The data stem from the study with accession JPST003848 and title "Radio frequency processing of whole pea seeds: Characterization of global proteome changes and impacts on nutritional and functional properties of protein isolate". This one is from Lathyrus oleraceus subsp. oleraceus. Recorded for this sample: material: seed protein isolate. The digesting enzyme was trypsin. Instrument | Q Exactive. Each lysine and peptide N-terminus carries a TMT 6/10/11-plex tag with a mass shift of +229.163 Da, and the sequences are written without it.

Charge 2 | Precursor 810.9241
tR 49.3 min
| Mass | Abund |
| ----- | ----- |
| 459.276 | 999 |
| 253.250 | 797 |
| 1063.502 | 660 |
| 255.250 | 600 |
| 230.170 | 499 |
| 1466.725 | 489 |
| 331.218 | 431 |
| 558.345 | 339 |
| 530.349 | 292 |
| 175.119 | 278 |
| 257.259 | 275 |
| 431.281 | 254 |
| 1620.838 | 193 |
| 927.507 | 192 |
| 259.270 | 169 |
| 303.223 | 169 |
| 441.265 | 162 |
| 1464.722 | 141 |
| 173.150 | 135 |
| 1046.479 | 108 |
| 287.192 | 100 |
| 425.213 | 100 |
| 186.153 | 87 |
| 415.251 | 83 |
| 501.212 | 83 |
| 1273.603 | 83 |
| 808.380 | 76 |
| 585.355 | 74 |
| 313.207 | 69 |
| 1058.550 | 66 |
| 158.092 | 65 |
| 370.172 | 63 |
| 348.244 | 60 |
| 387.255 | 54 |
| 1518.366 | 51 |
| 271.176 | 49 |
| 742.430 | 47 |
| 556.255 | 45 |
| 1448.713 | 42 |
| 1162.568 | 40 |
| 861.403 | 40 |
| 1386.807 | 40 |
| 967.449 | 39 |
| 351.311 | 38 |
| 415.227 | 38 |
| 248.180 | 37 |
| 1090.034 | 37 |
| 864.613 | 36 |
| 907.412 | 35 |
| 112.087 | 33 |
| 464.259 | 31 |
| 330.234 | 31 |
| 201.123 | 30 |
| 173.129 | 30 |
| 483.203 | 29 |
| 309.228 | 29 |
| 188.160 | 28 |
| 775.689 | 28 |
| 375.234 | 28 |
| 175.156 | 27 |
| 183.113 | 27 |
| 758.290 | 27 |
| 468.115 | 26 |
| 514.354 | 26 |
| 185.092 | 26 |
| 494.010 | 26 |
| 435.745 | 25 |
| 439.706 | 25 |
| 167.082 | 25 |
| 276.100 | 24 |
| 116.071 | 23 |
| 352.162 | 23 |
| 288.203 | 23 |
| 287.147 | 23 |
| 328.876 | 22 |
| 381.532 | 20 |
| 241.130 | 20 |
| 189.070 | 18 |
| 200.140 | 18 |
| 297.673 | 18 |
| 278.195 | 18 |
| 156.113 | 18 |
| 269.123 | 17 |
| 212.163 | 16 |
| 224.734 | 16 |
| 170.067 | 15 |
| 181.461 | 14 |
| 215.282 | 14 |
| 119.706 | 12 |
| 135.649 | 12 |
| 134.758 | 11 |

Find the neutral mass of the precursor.
Result 1619.834 Da; calc: (m/z − 1.00728) × 2.

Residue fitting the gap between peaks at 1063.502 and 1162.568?
They sit 99.066 apart, and that matches valine (V) (residue mass 99.068).

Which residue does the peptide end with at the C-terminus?
R (arginine).

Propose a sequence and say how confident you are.
- TQVPSAGGMMGSLR	high, 99%

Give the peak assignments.
112.087 → imm(R-NH3)
158.092 → y(1)-NH3
167.082 → int. PS-H2O
173.129 → int. SL-CO
175.119 → y(1)
183.113 → int. SL-H2O
185.092 → int. PS
189.070 → int. GM
201.123 → int. SL
230.170 → whole tag
271.176 → y(2)-NH3
276.100 → int. MGS
288.203 → y(2)
303.223 → a(1)
331.218 → b(1)
370.172 → int. PSAGG
375.234 → y(3)
415.227 → y(4)-NH3
431.281 → a(2)
441.265 → b(2)-H2O
459.276 → b(2)
501.212 → int. PSAGGM
530.349 → a(3)
558.345 → b(3)
742.430 → b(5)
808.380 → y(8)
861.403 → y(9)-H2O
927.507 → b(8)
1046.479 → y(11)-NH3
1058.550 → b(9)
1063.502 → y(11)
1162.568 → y(12)
1273.603 → y(13)-NH3
1620.838 → prec

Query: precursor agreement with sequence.
The computed m/z is 810.9236; the error is therefore +0.6 ppm.

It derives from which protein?
DUF7733 domain-containing protein (KIW84_051905, A0A9D4WNB4, Pisum sativum), residues 98 to 111.

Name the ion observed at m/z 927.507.
That's b(8) at m/z 927.507, in other words the first 8 residues (TQVPSAGG), charge 1+.